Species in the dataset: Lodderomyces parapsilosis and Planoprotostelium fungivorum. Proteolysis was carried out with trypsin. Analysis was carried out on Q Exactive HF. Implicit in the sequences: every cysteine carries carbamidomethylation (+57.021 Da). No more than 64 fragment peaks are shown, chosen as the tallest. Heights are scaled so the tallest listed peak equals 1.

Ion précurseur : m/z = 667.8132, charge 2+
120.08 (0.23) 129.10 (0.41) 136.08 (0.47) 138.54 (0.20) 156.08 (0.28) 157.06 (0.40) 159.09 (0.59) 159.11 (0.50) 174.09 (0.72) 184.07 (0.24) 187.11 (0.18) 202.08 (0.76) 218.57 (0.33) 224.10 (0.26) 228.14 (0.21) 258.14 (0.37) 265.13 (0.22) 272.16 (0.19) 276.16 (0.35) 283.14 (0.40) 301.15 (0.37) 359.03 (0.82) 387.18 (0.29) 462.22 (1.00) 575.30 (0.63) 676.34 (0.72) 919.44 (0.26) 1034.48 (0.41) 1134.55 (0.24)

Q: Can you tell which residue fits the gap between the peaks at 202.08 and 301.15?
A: The gap equals 99.07 and corresponds to valine (V), which has a residue mass of 99.07.

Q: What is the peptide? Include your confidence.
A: NSVDGWTLGEEK
Confidence in the match: 99%

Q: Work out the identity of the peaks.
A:
- 276.16: y2
- 462.22: y4
- 575.30: y5
- 676.34: y6
- 919.44: y8
- 1034.48: y9
- 202.08: b2
- 301.15: b3
- 129.10: y1-H2O
- 258.14: y2-H2O
- 387.18: y3-H2O
- 184.07: b2-H2O
- 283.14: b3-H2O
- 174.09: a2
- 159.09: imm(W)